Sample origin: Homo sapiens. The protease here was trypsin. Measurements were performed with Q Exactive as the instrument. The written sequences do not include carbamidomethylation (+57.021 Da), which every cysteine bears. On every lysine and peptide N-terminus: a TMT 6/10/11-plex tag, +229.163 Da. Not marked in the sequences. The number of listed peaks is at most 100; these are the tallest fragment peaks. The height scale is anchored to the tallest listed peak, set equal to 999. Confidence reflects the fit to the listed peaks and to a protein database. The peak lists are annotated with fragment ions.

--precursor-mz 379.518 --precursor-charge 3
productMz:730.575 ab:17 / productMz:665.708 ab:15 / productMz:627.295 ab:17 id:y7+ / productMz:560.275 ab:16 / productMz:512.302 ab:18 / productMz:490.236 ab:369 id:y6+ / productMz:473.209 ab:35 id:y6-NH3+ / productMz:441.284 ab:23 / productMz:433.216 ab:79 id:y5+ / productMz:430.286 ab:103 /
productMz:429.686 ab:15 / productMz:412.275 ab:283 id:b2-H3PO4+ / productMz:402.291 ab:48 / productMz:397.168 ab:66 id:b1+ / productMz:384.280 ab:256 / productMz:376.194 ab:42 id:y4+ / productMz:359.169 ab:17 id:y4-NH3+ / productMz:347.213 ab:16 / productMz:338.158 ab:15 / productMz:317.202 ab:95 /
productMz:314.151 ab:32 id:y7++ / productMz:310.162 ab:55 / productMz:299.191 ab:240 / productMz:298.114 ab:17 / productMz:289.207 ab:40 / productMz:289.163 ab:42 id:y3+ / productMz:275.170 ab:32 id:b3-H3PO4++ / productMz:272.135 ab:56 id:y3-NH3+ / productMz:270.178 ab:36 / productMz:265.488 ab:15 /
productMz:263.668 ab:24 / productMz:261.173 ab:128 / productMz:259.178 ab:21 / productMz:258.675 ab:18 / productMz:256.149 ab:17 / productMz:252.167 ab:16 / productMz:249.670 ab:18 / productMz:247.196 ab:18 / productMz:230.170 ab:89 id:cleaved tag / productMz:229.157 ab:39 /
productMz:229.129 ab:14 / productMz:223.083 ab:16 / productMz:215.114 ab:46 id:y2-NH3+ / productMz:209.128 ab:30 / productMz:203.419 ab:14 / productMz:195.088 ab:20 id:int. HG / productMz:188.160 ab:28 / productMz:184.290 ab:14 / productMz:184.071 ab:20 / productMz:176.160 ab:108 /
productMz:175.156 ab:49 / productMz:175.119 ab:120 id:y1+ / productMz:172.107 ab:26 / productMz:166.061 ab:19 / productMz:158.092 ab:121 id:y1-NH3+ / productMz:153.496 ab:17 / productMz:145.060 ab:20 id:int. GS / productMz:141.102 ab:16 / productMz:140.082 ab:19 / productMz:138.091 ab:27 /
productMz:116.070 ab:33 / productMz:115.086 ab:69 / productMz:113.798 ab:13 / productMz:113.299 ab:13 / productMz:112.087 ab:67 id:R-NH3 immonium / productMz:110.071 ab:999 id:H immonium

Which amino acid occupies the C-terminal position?
Arginine, symbol R.

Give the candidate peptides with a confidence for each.
1) S[+79.9663]IHGGSGGR: confident, 99%